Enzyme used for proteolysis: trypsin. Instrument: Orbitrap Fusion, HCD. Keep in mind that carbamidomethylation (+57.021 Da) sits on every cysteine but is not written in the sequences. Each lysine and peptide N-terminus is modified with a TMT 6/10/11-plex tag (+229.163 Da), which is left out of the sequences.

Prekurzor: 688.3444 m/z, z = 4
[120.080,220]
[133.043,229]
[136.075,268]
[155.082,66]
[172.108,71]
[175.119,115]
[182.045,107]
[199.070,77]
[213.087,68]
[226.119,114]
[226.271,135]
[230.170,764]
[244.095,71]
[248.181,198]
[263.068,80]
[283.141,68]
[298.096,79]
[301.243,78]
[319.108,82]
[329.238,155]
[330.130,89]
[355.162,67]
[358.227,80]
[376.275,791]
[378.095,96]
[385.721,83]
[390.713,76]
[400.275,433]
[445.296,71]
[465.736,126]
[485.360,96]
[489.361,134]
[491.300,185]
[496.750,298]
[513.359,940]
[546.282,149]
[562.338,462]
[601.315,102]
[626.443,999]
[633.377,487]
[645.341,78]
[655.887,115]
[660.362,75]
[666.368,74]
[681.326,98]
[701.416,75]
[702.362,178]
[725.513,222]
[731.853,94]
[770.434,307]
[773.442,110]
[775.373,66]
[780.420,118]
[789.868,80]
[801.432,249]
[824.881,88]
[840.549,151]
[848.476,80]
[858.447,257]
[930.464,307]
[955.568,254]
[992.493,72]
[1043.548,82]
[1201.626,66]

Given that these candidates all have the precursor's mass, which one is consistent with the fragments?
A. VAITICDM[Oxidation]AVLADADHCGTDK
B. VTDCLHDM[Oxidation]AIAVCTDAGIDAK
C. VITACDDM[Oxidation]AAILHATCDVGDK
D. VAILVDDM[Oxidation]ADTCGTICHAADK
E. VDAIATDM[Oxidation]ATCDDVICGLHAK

It's D: VAILVDDM[Oxidation]ADTCGTICHAADK. Matched b and y fragment ions: 5 for A, 3 for B, 3 for C, 20 for D and 2 for E.

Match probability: 99%
Fragment annotation:
immonium C(cam) 133.04
whole tag 230.17
int(DM[Oxidation]) 263.07
int(CH) 298.10
a1 301.24
int(TCG) 319.11
b1 329.24
int(VDD) 330.13
y1 376.28
int(DDM[Oxidation]) 378.10
y5++ 385.72
b2 400.28
y6++ 465.74
a3 485.36
y2 491.30
b3 513.36
y3 562.34
y9++ 601.32
b4 626.44
y4 633.38
y10++ 681.33
b5 725.51
y11++ 731.85
y5 770.43
y13++ 824.88
y6 930.46
b7 955.57
y7 1043.55
y9 1201.63